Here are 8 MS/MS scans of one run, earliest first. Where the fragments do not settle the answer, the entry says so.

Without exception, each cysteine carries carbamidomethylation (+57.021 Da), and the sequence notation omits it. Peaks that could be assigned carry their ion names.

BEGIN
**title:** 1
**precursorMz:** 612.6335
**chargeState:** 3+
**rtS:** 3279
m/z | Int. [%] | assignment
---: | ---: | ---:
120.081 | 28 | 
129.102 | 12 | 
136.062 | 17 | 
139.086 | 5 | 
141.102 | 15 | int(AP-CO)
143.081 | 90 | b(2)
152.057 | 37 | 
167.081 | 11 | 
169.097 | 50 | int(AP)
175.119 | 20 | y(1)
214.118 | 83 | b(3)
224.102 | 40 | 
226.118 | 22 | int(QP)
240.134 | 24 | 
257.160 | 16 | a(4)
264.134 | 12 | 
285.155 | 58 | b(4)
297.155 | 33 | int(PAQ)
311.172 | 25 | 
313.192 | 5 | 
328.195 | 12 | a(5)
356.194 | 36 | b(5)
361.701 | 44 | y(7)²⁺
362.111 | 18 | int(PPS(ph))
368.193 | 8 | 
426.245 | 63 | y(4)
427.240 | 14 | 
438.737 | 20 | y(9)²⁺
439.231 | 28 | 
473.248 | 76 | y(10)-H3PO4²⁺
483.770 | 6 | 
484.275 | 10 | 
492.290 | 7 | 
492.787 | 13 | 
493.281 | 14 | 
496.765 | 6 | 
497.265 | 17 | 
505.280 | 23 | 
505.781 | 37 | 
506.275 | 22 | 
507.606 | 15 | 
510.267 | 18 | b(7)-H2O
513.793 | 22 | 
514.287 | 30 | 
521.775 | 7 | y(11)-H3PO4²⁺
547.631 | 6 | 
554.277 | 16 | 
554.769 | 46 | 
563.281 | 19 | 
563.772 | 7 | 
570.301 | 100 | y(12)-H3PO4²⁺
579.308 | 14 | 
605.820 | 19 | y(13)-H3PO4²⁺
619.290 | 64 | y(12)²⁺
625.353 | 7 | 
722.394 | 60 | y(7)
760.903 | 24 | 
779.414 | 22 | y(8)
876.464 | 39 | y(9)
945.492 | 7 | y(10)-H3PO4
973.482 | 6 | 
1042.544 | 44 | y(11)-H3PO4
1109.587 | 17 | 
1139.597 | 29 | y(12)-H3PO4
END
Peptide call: AAAAAATAPPS(ph)PGPAQPGPR (confident, 99%)
Modified residues: phosphorylation on S11
Organism: Homo sapiens

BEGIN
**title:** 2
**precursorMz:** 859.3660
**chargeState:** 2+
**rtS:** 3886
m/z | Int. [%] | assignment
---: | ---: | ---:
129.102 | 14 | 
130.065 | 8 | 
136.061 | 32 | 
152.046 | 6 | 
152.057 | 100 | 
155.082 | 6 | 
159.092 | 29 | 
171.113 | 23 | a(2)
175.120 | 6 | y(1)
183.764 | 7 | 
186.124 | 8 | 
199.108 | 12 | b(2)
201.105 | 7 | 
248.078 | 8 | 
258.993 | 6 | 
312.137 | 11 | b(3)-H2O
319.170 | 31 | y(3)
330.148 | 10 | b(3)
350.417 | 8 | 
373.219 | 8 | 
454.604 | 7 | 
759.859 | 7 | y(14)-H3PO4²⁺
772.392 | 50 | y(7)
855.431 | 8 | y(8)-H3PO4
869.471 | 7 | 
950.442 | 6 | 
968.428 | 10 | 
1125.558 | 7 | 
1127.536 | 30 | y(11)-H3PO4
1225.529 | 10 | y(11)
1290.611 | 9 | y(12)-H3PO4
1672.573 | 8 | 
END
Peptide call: TPMYGSQT(ph)PLQDGSR (probable, 90%); else TPMYGS(ph)QTPLQDGSR (unlikely, 5%)
Localization is not certain.
Modified residues: phosphorylation on T8
Organism: Homo sapiens

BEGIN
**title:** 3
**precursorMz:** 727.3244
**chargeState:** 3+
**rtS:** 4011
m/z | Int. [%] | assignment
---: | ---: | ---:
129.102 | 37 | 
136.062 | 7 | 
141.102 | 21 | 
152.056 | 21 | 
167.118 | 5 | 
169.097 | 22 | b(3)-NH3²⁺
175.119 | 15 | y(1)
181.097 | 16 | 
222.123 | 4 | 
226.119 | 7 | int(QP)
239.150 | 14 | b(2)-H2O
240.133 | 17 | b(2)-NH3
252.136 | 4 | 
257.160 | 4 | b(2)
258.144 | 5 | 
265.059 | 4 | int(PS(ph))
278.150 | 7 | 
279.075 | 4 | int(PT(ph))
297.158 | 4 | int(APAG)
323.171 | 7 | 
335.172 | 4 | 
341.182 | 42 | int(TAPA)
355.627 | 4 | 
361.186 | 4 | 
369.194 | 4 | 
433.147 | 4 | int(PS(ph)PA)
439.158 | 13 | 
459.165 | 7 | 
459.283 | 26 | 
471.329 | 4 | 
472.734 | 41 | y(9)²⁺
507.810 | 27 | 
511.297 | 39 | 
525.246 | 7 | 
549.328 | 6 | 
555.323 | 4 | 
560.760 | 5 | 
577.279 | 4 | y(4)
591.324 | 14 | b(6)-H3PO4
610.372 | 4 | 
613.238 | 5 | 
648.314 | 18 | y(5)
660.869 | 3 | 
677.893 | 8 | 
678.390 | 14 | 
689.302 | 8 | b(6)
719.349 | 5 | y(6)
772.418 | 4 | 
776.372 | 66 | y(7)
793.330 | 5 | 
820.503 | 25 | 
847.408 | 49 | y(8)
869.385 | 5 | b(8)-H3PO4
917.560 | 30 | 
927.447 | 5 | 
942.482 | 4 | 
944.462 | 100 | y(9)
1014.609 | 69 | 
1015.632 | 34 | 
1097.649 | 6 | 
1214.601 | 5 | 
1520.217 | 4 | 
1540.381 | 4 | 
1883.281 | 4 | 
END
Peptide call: KQPS(ph)PAPT(ph)PTAPAGAACLER (probable, 95%)
Modified residues: phosphorylation on S4 and phosphorylation on T8
Organism: Homo sapiens

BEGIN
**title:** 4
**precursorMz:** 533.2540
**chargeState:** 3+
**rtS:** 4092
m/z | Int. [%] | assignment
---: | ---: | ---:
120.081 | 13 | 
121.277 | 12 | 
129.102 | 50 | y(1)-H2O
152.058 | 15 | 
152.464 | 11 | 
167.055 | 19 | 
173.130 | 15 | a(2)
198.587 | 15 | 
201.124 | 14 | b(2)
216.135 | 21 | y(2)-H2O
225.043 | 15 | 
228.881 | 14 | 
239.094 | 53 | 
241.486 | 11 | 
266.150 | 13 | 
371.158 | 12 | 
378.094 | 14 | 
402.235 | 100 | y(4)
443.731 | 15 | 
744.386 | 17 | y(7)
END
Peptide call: SISLS(ph)QSAENVPASK (unlikely, 25%); else SIS(ph)LSQSAENVPASK (unlikely, 20%); else SISLSQS(ph)AENVPASK (unlikely, 15%); else something unlisted (possible, 40%)
Localization is not certain.

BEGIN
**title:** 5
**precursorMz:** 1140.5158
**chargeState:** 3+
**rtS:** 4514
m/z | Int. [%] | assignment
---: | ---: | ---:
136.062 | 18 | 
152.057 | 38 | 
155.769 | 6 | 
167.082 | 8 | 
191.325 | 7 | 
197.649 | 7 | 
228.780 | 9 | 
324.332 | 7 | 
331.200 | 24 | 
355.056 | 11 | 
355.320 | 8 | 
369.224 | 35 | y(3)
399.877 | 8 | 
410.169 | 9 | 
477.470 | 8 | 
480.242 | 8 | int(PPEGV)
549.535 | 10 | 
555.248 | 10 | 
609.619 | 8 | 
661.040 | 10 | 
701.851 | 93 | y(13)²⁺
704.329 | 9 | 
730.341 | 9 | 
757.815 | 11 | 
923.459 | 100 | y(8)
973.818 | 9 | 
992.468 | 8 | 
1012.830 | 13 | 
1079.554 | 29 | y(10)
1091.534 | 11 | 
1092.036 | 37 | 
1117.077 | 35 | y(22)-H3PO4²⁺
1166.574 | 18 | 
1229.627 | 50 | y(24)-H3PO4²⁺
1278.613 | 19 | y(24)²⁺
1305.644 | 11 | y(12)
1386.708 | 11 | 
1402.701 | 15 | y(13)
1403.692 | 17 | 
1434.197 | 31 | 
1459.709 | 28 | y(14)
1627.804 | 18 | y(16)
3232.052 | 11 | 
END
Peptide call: GTEPS(ph)PGGTPQPSRPVS(ph)PAGPPEGVPEEAQPPR (possible, 55%); else GTEPS(ph)PGGTPQPS(ph)RPVSPAGPPEGVPEEAQPPR (unlikely, 10%); else GTEPSPGGT(ph)PQPSRPVS(ph)PAGPPEGVPEEAQPPR (unlikely, 10%); else GT(ph)EPSPGGTPQPSRPVS(ph)PAGPPEGVPEEAQPPR (unlikely, 5%); else something unlisted (unlikely, 20%)
Localization is not certain.
Organism: Homo sapiens

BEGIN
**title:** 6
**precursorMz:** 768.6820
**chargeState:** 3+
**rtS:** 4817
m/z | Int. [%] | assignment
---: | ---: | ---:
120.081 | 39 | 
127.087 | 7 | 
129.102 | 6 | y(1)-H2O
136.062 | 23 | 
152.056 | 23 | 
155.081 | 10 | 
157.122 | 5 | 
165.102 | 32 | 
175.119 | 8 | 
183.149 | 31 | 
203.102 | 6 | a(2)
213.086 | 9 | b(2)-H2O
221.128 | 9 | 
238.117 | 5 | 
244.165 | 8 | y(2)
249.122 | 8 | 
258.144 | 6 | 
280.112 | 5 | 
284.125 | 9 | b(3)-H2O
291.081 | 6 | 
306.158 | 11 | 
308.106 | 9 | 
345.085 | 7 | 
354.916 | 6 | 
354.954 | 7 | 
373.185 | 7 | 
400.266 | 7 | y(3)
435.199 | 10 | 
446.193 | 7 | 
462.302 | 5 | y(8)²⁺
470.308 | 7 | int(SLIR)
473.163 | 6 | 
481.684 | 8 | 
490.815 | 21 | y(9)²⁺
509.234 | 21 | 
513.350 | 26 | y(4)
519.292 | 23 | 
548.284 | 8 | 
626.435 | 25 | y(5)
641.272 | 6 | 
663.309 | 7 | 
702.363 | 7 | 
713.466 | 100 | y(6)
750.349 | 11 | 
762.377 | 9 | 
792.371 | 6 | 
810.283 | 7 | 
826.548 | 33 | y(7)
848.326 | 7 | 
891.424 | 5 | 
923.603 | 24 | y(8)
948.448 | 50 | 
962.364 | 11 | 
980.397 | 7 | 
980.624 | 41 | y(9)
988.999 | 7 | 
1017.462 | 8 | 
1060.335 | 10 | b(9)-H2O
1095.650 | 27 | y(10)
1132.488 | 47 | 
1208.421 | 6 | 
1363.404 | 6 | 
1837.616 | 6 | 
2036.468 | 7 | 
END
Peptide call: ETADS(ph)HENNMDGPISLIRPK (possible, 55%); else ET(ph)ADSHENNMDGPISLIRPK (unlikely, 35%)
Localization is not certain.
Organism: Homo sapiens

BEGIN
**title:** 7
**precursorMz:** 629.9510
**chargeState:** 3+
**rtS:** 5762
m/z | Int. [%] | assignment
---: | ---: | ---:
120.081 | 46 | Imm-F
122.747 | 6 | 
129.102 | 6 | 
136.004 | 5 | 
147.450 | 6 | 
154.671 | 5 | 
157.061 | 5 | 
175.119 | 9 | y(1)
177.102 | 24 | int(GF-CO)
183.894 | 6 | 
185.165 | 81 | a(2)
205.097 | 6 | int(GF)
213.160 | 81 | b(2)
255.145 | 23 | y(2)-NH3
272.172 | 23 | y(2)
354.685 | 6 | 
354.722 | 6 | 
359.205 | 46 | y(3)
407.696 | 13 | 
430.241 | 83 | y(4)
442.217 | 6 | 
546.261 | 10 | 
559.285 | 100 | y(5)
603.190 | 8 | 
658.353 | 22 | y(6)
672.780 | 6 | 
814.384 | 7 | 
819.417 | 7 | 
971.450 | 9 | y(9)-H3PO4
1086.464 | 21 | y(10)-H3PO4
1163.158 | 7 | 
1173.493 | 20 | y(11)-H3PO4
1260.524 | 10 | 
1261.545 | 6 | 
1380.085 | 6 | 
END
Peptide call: VLLGFSSDES(ph)DVEASPR (probable, 95%)
Modified residues: phosphorylation on S10
Organism: Homo sapiens

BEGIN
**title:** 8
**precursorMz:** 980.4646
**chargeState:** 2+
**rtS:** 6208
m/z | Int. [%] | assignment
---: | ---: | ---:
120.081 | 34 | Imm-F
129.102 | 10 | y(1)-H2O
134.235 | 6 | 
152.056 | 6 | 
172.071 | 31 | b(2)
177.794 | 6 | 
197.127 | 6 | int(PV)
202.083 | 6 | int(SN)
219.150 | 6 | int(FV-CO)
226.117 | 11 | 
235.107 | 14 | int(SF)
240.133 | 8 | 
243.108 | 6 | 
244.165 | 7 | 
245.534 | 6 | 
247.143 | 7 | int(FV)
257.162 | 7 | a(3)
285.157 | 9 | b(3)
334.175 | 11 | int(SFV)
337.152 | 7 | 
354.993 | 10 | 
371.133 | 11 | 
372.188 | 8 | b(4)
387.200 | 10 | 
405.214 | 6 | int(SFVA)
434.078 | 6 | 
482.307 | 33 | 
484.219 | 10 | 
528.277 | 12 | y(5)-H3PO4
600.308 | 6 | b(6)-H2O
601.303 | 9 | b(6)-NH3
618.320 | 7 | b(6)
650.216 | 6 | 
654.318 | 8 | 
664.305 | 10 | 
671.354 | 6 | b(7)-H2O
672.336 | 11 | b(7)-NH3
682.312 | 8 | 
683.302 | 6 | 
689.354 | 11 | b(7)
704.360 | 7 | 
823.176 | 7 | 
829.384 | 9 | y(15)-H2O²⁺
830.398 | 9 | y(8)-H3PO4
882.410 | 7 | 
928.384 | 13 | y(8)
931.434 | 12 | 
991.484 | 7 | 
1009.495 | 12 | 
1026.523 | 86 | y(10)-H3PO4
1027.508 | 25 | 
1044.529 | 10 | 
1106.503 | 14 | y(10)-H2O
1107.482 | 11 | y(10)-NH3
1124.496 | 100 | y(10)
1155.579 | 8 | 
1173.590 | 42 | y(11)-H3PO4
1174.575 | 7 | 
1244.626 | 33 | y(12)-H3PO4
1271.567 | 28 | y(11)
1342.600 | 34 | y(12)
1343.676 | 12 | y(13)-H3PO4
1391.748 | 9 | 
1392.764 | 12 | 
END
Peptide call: GNISFVAFPVSNTNS(ph)PTK (likely, 65%); else GNISFVAFPVSNTNSPT(ph)K (unlikely, 35%)
Localization is not certain.
Organism: Homo sapiens

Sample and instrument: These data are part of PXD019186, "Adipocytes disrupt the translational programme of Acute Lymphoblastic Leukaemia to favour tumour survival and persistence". Derived from Homo sapiens. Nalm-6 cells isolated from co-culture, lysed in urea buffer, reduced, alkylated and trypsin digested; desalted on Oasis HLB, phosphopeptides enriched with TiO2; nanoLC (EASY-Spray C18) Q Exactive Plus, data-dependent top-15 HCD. The sample was digested using trypsin. Note that fragmentation was by HCD.